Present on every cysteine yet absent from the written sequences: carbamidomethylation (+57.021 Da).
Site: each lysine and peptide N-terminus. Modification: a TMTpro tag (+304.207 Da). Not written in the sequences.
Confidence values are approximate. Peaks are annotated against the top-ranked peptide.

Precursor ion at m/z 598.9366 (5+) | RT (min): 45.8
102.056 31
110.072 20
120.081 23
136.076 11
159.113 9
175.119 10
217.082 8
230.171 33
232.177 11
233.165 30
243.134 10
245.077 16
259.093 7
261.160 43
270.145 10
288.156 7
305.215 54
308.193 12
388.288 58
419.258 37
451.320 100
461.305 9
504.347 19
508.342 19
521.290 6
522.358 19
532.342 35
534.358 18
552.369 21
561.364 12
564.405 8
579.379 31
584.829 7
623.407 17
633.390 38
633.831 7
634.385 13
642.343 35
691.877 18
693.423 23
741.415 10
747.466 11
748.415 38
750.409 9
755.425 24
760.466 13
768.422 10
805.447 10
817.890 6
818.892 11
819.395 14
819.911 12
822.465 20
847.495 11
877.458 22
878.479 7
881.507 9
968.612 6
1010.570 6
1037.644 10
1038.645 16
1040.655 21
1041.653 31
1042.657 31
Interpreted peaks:
451.320: y(1)
552.369: y(2)
623.407: y(3)
760.466: y(4)
847.495: y(5)
642.343: y(10)++
691.877: y(11)++
741.415: y(12)++
419.258: b(1)
532.342: b(2)
633.390: b(3)
748.415: b(4)
877.458: b(5)
755.425: b(8)++
534.358: y(2)-H2O
633.831: y(10)-NH3++
504.347: a(2)
102.056: E immonium
110.072: H immonium
305.215: tag ion
Call: NLTDEEAKVVGGANHSHATK [very high]
Chemical formula: C110[13C]21H215N31[15N]6O41
Theoretical neutral mass: 2989.6403 Da
Intensity explained: 45%
Bond coverage: 13 of 19
Precursor neutral mass: 2989.647 Da

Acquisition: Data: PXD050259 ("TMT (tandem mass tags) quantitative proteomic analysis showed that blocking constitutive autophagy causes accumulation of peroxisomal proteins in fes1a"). The specimen is from Arabidopsis thaliana. Experimental condition: material: seedlings; medium: MS solid medium. The digestion used trypsin. Tandem mass spectra were obtained on Q Exactive HF by means of HCD fragmentation.